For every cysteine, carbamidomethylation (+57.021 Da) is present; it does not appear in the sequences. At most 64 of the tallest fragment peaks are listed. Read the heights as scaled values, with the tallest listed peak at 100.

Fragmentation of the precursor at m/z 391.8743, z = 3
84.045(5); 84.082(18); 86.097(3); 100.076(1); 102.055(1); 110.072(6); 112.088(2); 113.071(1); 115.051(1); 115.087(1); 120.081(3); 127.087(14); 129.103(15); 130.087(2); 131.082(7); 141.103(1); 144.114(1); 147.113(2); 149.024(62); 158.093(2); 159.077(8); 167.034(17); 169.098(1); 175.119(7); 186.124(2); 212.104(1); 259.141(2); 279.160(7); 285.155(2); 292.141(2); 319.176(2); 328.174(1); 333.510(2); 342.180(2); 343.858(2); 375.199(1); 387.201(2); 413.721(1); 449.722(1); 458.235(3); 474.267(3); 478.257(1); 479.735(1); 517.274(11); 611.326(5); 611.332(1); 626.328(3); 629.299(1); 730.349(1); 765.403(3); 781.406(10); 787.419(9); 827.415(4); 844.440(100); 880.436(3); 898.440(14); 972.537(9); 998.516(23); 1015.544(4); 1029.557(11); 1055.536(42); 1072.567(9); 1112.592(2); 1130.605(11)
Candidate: TGK(+43.01)GGGRPASSR [very likely, 90%]
Formula: C45H80N20O17; Calculated mass: 1172.6010 Da; Matched intensity: 47%; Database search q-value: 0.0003; Observed mass: 1172.601 Da
Labelled peaks:
imm R-NH3	112.088
internal GG	115.051
a2	131.082
internal PA-CO	141.103
y1-NH3	158.093
b2	159.077
internal PA	169.098
y1	175.119
y5²⁺	259.141
internal GGGR	328.174
b4	387.201
y9-H2O²⁺	413.721
y5	517.274
y8	787.419
y9-NH3	827.415
y9	844.440
y10-NH3	998.516
y10	1015.544
y11-NH3	1055.536
y11	1072.567

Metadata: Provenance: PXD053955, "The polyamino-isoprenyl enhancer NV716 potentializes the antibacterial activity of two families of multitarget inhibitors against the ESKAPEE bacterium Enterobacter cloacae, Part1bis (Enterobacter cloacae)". The sample was prepared from Enterobacter cloacae. Enzyme: trypsin. Acquisition instrument: Q Exactive Plus. Multiply charged fragments may be listed at their singly charged m/z, since the data were charge-deconvoluted.